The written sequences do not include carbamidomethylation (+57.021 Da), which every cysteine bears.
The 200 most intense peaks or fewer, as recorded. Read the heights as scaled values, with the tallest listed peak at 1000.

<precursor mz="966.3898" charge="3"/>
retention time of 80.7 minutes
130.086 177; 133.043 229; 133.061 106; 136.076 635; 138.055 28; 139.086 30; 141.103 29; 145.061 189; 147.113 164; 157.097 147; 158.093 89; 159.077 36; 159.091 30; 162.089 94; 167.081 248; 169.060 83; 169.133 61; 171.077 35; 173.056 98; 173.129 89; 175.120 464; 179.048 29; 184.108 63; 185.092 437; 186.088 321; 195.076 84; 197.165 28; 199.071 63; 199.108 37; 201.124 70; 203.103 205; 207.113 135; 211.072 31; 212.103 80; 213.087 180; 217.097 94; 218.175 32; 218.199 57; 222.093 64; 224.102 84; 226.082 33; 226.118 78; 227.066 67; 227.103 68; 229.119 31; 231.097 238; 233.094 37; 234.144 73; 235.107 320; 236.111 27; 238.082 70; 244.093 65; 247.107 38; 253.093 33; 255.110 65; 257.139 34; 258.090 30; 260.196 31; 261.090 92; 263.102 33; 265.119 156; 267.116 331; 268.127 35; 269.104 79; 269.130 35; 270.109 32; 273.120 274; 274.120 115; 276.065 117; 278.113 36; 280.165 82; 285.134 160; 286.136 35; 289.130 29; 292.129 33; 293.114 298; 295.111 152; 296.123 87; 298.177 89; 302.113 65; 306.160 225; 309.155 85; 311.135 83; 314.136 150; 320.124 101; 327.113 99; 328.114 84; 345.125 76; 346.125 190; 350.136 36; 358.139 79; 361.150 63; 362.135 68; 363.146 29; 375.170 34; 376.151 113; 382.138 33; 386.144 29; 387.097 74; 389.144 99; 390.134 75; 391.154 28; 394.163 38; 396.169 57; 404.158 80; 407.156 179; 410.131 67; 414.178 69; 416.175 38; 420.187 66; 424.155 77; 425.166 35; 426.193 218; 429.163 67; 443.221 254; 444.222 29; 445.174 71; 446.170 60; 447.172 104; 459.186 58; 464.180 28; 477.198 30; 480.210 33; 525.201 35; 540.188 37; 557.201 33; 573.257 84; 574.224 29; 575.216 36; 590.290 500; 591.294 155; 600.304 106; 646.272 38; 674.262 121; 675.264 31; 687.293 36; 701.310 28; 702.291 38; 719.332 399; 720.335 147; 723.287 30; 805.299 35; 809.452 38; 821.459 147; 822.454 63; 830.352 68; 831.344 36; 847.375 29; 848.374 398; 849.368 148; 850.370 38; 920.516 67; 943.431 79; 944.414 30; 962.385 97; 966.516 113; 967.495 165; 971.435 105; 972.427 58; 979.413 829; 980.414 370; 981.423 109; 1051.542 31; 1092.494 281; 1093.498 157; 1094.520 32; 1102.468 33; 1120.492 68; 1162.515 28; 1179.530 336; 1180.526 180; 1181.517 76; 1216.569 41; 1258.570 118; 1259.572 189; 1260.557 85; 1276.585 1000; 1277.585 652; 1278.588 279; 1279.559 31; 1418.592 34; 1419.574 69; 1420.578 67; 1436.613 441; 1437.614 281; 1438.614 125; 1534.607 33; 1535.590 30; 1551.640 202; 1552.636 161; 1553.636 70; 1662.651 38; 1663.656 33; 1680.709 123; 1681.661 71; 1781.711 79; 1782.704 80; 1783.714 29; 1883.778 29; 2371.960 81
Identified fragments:
* 175.120 = y1
* 306.160 = y2
* 443.221 = y3
* 590.290 = y4
* 719.332 = y5
* 848.374 = y6
* 979.413 = y7
* 1092.494 = y8
* 1179.530 = y9
* 1276.585 = y10
* 1436.613 = y11
* 1551.640 = y12
* 1781.711 = y14
* 173.056 = b2
* 320.124 = b3
* 407.156 = b4
* 464.180 = b5
* 723.287 = b7
* 158.093 = y1-NH3
* 289.130 = y2-NH3
* 426.193 = y3-NH3
* 573.257 = y4-NH3
* 830.352 = y6-H2O
* 831.344 = y6-NH3
* 416.175 = y6-NH3(2+)
* 962.385 = y7-NH3
* 1162.515 = y9-NH3
* 1258.570 = y10-H2O
* 1259.572 = y10-NH3
* 1418.592 = y11-H2O
* 1419.574 = y11-NH3
* 1534.607 = y12-NH3
* 302.113 = b3-H2O
* 389.144 = b4-H2O
* 446.170 = b5-H2O
* 574.224 = b6-H2O
* 575.216 = b6-NH3
* 145.061 = a2
* 292.129 = a3
* 157.097 = internal PS-CO
* 167.081 = internal PS-H2O
* 173.129 = internal SI-CO
* 185.092 = internal PS
* 186.088 = internal GQ
* 201.124 = internal SI
* 203.103 = internal TT
* 207.113 = internal FS-CO
* 213.087 = internal ET-H2O
* 217.097 = internal FS-H2O
* 231.097 = internal ET
* 233.094 = internal ME-CO
* 235.107 = internal FS
* 255.110 = internal SGQ-H2O
* 257.139 = internal FH-CO
* 258.090 = internal CP
* 261.090 = internal ME
* 263.102 = internal DF
* 265.119 = internal YE-CO
* 267.116 = internal MY-CO
* 273.120 = internal SGQ
* 276.065 = internal DC
* 280.165 = internal PSI-H2O
* 285.134 = internal FH
* 293.114 = internal YE
* 295.111 = internal MY
* 298.177 = internal PSI
* 327.113 = internal CPS-H2O
* 328.114 = internal TED-H2O
* 345.125 = internal CPS
* 346.125 = internal TED
* 350.136 = internal DFS
* 376.151 = internal YET-H2O
* 390.134 = internal MEQ[+0.9840]
* 394.163 = internal YET
* 404.158 = internal SGQM
* 414.178 = internal Q[+0.9840]FH
* 420.187 = internal FSGQ
* 424.155 = internal MYE
* 447.172 = internal TTED
* 525.201 = internal MYET
* 133.043 = C(cam) immonium
* 136.076 = Y immonium
* 236.111 = internal FS iso1
* 286.136 = internal FH iso1
* 444.222 = y3 iso1
* 591.294 = y4 iso1
* 720.335 = y5 iso1
* 980.414 = y7 iso1
* 981.423 = y7 iso2
* 1093.498 = y8 iso1
* 1180.526 = y9 iso1
* 1277.585 = y10 iso1
* 1278.588 = y10 iso2
* 1420.578 = y11-NH3 iso1
* 1437.614 = y11 iso1
* 1438.614 = y11 iso2
* 1552.636 = y12 iso1
* 1553.636 = y12 iso2
* 1782.704 = y14 iso1
* 1783.714 = y14 iso2
Best hit: GDFSGQMYETTEDCPSIMEQ[+0.9840]FHMR
ID confidence: 0.99
Modifications: deamidation on Q20 | Monoisotopic mass: 2896.1449 Da | Precursor error: +0.9 ppm | Bond coverage: 18 of 23 | Precursor neutral mass: 2896.148 Da | Residues whose order the peaks leave open: G1-D2, Q6-M7, Y8-T10, T11-E12

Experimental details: This sample is of Homo sapiens origin. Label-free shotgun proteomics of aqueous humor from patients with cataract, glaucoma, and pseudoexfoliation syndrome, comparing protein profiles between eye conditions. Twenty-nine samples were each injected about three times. Sample details: material: aqueous humor; method: label-free shotgun LC-MS/MS, Q Exactive. Proteins were proteolysed with trypsin. The fragmentation method was HCD.